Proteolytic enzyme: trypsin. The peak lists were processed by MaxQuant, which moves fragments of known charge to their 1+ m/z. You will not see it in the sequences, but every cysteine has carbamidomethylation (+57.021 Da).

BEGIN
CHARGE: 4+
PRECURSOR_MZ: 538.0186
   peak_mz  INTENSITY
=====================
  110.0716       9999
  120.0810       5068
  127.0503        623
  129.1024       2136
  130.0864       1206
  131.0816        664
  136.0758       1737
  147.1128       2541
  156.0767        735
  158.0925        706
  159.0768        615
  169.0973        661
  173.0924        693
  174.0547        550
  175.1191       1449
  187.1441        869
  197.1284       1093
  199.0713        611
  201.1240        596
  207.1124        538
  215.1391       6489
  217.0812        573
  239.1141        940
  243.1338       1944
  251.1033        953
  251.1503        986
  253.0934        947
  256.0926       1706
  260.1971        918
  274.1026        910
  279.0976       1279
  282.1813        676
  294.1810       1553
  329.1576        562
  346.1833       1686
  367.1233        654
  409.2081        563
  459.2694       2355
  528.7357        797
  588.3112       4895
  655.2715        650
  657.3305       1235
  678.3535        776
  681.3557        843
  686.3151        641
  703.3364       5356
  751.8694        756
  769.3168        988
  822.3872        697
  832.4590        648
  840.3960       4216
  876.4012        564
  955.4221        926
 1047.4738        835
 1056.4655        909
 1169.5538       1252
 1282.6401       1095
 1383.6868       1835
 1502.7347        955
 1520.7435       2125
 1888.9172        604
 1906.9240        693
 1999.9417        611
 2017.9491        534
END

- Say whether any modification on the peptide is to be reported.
  Reportable modification: yes; deamidation on N14.

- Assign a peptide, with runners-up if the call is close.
  LEGSELHTLITDHN[+0.9840]ELGGGR (99%)

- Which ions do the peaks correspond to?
  175.1191 y(1)+ +R, 346.1833 y(4)+ +GGG, 459.2694 y(5)+ +L, 588.3112 y(6)+ +E, 703.3364 y(7)+ +N[+0.9840], 840.3960 y(8)+ +H, 955.4221 y(9)+ +D, 1056.4655 y(10)+ +T, 528.7357 y(10)++, 1169.5538 y(11)+ +I, 1282.6401 y(12)+ +L, 1383.6868 y(13)+ +T, 1520.7435 y(14)+ +H, 1906.9240 y(18)+, 243.1338 b(2)+ +LE, 158.0925 y(1)-NH3+, 329.1576 y(4)-NH3+, 686.3151 y(7)-NH3+, 822.3872 y(8)-H2O+, 1502.7347 y(14)-H2O+, 751.8694 y(14)-H2O++, 1888.9172 y(18)-H2O+, 2017.9491 y(19)-H2O+, 215.1391 a(2)+, 199.0713 internal-SE-H2O, 217.0812 internal-SE, 239.1141 internal-HT, 251.1503 internal-LH, 253.0934 internal-DH, 256.0926 internal-EGS-H2O, 274.1026 internal-EGS, 110.0716 Imm-H

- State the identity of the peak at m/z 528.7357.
  m/z 528.7357 is labelled y(10)++, which refers to the last 10 residues (TDHNELGGGR), charge 2+.

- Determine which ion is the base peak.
  The peak at m/z 110.0716 belongs to Imm-H, i.e. the immonium ion of histidine.